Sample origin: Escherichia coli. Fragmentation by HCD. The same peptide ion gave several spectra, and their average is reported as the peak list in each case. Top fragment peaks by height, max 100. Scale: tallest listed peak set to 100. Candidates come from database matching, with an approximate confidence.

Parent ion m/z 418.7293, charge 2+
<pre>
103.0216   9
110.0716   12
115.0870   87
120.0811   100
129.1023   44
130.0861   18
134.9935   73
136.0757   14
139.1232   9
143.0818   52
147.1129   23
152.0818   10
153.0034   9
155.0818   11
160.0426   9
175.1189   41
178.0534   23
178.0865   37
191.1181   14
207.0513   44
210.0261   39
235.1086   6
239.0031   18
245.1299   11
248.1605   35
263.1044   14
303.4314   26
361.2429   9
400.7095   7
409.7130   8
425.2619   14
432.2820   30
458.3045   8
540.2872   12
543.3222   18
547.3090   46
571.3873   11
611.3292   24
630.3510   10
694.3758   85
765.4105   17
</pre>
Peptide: AAFDALTK [confident, 99%]
Modifications: none | Elemental formula: C38H61N9O12 | Explained intensity: 52% | Source protein: Crossover junction endodeoxyribonuclease RusA (rusA, P0AG74) | Location: 77-84 | Organism: Escherichia coli | Residues the ladder does not order: none
Identified fragments:
y1 147.1129
y2 248.1605
y3 361.2429
y4 432.2820
y5 547.3090
y6 694.3758
y7 765.4105
b2 143.0818
y1-H2O 129.1023
y1-NH3 130.0861
a2 115.0870
internal FD-CO 235.1086
internal FD 263.1044
immonium F 120.0811